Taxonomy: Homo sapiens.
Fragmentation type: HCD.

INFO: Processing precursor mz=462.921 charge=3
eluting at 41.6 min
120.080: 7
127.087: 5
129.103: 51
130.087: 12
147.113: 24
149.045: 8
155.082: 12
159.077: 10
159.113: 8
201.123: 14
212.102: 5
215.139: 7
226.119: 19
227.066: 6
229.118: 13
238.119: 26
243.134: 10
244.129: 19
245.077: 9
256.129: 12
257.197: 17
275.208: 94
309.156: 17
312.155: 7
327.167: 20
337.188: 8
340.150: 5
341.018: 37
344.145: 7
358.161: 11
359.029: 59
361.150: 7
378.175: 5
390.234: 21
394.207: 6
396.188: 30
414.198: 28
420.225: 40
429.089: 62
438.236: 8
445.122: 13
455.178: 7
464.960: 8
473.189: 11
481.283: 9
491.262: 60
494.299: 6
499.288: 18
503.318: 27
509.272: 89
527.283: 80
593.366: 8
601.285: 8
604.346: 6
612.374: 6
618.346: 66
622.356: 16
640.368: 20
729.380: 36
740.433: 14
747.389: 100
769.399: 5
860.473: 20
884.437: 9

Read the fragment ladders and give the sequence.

The precursor m/z of 462.921 at charge 3+ translates to a neutral mass of 1385.741 Da.

y fragments, read from the C-terminus, starting with one water and one proton (19.018):
y1 147.113: +128.095 = K
y2 275.208: +128.095 = K
y3 390.234: +115.026 = D
y4 503.318: +113.084 = L/I
y5 618.346: +115.028 = D
y6 747.389: +129.043 = E
y7 860.473: +113.084 = L/I
From the end of the y ladder to the whole peptide (MH+): 526.28 = a stretch that the mass alone does not identify

b series, read from the N-terminus, beginning at a proton (1.007):
b2 155.082: +154.075 = a gap that may be G + P (this step gives no order)
b3 256.129: +101.047 = T
b4 327.167: +71.038 = A
b5 414.198: +87.031 = S
b6 527.283: +113.085 = L/I
b7 640.368: +113.085 = L/I
b9 884.437: +244.069 = a gap that may be D + E, or M(+15.99) + P (this step gives no order)

Reading, N- to C-terminus: <gap 154.075>TASLLEDLDKK (unresolved stretches are given as masses). L = Leu or Ile.

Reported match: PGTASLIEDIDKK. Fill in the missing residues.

- PG: calculated 154.074, observed 154.075
The whole peptide comes to 1385.740 Da, against 1385.741 measured.

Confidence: 99%
Interpreted peaks: y6+ (747.389); y2+ (275.208); b6-H2O+ (509.272); b6+ (527.283); y5+ (618.346); y1-H2O+ (129.103); y6-H2O+ (729.380); b5-H2O+ (396.188); b5+ (414.198); y4+ (503.318); b3-H2O+ (238.119); y1+ (147.113); y3+ (390.234); b7+ (640.368); b4+ (327.167); y7+ (860.473); internal DK (244.129); a6+ (499.288); y2-H2O+ (257.197); b4-H2O+ (309.156); b7-H2O+ (622.356); internal SL (201.123); internal DI (229.118); b2+ (155.082); b3+ (256.129); y1-NH3+ (130.087); internal EDID (473.189); internal IED (358.161); internal GT (159.077); internal IE (243.134); b9+ (884.437); internal ED (245.077); internal IE-CO (215.139); internal DID (344.145); internal ED-H2O (227.066); a7+ (612.374); internal IED-H2O (340.150); a2+ (127.087)